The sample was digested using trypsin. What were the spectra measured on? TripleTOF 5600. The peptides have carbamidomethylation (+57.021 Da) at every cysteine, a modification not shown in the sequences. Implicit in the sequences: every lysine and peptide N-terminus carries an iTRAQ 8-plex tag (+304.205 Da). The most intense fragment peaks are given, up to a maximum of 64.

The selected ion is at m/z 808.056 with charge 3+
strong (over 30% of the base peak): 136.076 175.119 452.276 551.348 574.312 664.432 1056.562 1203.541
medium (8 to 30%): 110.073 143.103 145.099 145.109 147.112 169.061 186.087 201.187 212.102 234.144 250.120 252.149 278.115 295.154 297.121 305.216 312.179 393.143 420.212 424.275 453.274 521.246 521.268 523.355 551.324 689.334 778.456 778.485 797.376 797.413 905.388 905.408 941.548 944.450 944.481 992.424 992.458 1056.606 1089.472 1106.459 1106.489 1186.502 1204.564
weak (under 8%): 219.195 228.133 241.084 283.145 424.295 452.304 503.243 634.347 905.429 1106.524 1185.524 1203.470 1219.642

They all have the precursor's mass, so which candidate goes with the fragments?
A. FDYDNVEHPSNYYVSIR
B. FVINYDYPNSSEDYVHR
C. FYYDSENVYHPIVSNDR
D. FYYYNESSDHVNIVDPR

Candidate B. Matched ions (b and y): 2 for A, 15 for B, 2 for C and 2 for D.

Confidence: 99%
Ions assigned:
110.073  H immonium
136.076  Y immonium
175.119  y1
212.102  int PN
228.133  int IN
250.120  int NY-28
278.115  int NY
295.154  y2-17
305.216  tag ion
312.179  y2
393.143  int NYD
452.276  b1
523.355  a2
551.348  b2
574.312  y4
664.432  b3
689.334  y5
778.485  b4
905.408  y7
941.548  b5
992.458  y8
1056.562  b6
1089.472  y9-17
1106.489  y9
1185.524  y10-18
1186.502  y10-17
1203.541  y10
1219.642  b7